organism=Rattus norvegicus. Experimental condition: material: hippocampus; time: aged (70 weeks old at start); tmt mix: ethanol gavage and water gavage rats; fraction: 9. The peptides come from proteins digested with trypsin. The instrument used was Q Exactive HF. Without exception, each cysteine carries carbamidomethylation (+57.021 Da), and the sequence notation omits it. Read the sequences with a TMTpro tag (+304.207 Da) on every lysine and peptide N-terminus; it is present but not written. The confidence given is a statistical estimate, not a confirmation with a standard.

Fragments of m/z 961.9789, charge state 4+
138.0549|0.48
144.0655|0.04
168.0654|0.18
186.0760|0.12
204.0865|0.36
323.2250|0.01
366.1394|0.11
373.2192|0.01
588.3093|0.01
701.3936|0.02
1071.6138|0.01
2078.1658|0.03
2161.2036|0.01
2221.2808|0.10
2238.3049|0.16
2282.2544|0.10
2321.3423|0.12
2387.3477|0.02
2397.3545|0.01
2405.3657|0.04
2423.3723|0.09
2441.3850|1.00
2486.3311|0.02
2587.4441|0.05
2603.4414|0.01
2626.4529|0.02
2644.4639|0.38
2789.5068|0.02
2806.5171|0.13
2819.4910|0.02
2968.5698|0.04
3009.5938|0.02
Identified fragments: 138.0549 -> HexNAc fragment, 144.0655 -> HexNAc fragment, 168.0654 -> HexNAc-2H2O, 186.0760 -> HexNAc-H2O, 204.0865 -> HexNAc, 366.1394 -> HexHexNAc, 373.2192 -> y3, 588.3093 -> y5, 701.3936 -> y6, 1071.6138 -> y10, 2238.3049 -> Y0, 2441.3850 -> Y1, 2587.4441 -> Y1+Fuc, 2644.4639 -> Y2, 2806.5171 -> Y3, 2968.5698 -> Y4
Putative peptide: GKAN(+1606.59)STGTLVITNPTR
Assignment confidence: strong, 90%
Elemental formula: C146[13C]14H272N28[15N]4O74 | Calculated mass: 3843.8856 Da | Precursor mass error: +0.2 ppm | Explained intensity: 83% | From protein: Contactin-1 (Cntn1, Q63198) | Position in protein: 491-506 | Order not shown by the fragments: G1-T6, G7-V10, T12-N13, P14-R16